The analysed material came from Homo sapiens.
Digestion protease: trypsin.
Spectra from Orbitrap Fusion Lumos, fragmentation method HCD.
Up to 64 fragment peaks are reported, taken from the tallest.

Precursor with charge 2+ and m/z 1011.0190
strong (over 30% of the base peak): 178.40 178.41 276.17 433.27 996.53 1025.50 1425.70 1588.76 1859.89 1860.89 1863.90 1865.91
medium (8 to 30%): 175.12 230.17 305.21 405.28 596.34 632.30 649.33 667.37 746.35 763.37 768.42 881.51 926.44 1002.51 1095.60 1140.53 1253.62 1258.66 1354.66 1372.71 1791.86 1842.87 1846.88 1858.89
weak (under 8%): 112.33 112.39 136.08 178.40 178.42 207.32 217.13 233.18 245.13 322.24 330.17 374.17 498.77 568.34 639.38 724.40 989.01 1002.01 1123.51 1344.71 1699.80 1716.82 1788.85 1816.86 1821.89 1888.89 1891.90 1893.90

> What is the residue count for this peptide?
It contains 14 residues.

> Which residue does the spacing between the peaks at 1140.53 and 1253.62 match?
The separation is 113.09, consistent with leucine or isoleucine (L/I) at residue mass 113.08.

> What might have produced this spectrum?
[TMTpro]-QYATLDVYNPFETR (0.99)

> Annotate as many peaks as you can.
1025.50	y8
433.27	b1
996.53	b6
1588.76	y13
276.17	y2
1425.70	y12
649.33	y5
1354.66	y11
1140.53	y9
667.37	b3
596.34	b2
1372.71	b9
1253.62	y10
1095.60	b7
926.44	y7
405.28	a1
768.42	b4
1002.51	precursor-NH3^2
1258.66	b8
632.30	y5-NH3
175.12	y1
881.51	b5
746.35	y6-NH3
763.37	y6
305.21	tag ion
1002.01	precursor-H2O^2
374.17	internal PFE
568.34	a2
639.38	a3
217.13	internal PF-CO
1123.51	y9-NH3
1344.71	a9
136.08	Y immonium
330.17	internal TLD
245.13	internal PF